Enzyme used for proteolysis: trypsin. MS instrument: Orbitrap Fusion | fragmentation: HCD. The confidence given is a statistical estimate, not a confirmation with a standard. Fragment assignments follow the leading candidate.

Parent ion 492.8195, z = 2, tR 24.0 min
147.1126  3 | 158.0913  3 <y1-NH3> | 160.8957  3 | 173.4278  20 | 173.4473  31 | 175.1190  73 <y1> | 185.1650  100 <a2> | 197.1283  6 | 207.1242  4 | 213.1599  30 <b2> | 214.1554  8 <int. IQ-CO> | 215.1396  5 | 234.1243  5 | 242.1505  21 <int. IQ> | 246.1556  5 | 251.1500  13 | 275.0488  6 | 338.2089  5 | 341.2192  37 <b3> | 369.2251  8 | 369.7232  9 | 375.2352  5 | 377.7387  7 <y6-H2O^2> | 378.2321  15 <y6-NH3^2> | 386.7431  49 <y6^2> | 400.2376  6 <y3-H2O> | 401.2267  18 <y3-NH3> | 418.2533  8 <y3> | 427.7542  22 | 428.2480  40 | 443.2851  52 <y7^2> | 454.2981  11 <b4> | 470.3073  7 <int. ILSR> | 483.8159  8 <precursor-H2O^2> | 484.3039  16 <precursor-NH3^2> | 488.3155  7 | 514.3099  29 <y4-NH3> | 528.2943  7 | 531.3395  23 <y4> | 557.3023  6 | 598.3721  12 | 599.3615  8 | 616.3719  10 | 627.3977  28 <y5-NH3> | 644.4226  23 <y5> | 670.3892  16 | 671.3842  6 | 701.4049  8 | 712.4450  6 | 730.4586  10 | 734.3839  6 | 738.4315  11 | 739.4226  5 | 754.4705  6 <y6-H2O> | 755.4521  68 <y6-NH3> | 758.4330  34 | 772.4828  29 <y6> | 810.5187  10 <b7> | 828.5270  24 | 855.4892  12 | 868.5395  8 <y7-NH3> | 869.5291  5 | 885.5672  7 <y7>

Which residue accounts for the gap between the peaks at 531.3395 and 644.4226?
A gap of 113.0831 fits leucine or isoleucine (L/I), residue mass 113.0841.

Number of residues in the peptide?
A total of 8 residues.

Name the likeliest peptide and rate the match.
1. VIQILSRR (confidence 99%)